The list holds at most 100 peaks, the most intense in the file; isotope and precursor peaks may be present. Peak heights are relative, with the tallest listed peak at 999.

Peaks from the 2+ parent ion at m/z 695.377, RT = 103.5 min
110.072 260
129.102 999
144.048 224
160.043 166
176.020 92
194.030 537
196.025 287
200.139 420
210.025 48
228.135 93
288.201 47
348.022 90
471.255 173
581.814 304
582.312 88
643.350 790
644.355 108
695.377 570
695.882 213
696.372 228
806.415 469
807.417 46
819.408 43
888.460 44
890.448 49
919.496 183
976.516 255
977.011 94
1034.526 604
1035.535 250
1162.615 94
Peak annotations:
200.139	a2
228.135	b2
288.201	y2
471.255	b4
581.814	y10^2+
582.312	y10^2+ M+1
643.350	y6
644.355	y6 M+1
695.377	parent^2+
695.882	parent^2+ M+1
806.415	y7
807.417	y7 M+1
919.496	y8
1034.526	y9
1035.535	y9 M+1
1162.615	y10
Top candidate: NLKDIYPGSNLR, probability 99%
Modifications: none | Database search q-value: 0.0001 | Protein match: Methyl-accepting chemotaxis protein McpA (mcpA, Q88KP1) | Organism: Pseudomonas putida

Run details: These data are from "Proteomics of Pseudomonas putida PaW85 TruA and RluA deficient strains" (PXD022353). Organism of origin: Pseudomonas putida KT2440. Sample details: strain: PaW85 (KT2440 isogenic); material: whole cells; genotype: wild type; medium: M9 glucose + casamino acids; time: mid-log phase. Digestion was done with trypsin. Measurements were performed with LTQ Orbitrap XL as the instrument.